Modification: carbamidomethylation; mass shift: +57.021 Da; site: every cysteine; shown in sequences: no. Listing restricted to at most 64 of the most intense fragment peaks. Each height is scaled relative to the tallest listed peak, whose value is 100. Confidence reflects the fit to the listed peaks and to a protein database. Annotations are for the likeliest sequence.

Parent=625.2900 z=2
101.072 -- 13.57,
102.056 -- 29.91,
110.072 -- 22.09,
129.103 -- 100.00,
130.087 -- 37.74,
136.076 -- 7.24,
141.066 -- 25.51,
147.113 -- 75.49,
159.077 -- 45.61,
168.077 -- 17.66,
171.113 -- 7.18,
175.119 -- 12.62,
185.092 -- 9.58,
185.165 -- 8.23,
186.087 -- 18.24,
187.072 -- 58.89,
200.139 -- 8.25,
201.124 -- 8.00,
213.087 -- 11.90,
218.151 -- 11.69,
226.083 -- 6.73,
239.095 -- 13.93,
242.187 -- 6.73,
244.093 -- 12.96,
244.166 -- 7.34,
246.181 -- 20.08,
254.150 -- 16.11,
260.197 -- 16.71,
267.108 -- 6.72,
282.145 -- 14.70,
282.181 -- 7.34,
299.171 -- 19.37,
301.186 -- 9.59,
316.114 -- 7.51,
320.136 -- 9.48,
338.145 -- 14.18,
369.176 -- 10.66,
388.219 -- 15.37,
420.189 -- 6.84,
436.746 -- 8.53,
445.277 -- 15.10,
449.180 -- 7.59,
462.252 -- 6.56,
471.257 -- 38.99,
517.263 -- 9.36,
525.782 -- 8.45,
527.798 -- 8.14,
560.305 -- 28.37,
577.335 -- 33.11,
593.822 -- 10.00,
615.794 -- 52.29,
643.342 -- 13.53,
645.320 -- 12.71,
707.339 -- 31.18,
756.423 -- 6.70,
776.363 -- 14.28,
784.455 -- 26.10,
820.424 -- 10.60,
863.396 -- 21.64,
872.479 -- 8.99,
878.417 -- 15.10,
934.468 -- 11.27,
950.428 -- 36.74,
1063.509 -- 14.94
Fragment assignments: y1 +K = 147.11, y2 +P = 244.17, y3 +G = 301.19, y4 +S = 388.22, y5 +E = 517.26, y6 +Q = 645.32, y7 +M = 776.36, y8 +S = 863.40, y9 +S = 950.43, y10 +I = 1063.51, b2 +QG = 186.09, b3 +I = 299.17, y1-H2O = 129.10, y1-NH3 = 130.09, b2-H2O = 168.08, b3-NH3 = 282.15, b4-NH3 = 369.18, a1 = 101.07, precursor-H2O^2 = 615.79, immonium E = 102.06
Sequence: QGISSMQESGPK with an M+1 precursor (more likely than not, 75%); or Q(deam)GISSMQESGPK (less likely, 10%)
The extra dalton could be deamidation or an isotope peak.
Source protein: Transcription initiation factor IIE subunit beta (GTF2E2, P29084); Residues: 240-251; Measured neutral mass: 1248.565 Da (M+1 peak)

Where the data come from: The sample comes from Homo sapiens. Digested with trypsin. Fragmentation: HCD.